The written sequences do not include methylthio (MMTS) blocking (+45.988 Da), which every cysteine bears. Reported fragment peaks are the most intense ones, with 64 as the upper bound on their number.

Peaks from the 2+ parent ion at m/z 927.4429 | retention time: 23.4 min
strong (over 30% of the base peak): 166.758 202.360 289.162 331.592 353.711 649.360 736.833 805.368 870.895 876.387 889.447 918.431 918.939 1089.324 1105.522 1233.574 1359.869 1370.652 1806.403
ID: LNQQHQTDQTELENR, 0.90
Precursor mass error: +2.6 ppm | Intensity explained: 58% | Bond coverage: 6 of 14 | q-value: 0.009 | Protein: Microtubule-associated tumor suppressor 1 homolog (Mtus1, Q6IMY1) | Location: 162-176 | Taxon: Rattus norvegicus | Stretches of unproven order: N2-Q4, T7-D8, Q9-E13, N14-R15
Peak assignments: 289.162 y2, 805.368 y13-NH3++, 870.895 y14++, 889.447 y7, 918.431 precursor-H2O++, 918.939 precursor-NH3++, 1105.522 y9, 1233.574 y10, 1370.652 y11

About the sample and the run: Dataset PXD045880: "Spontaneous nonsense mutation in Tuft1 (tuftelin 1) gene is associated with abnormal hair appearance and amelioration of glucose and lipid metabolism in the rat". The biological source of the sample is Rattus norvegicus. The protease used was trypsin. The mass spectrometer used was Orbitrap Exploris 480, with HCD as the fragmentation method.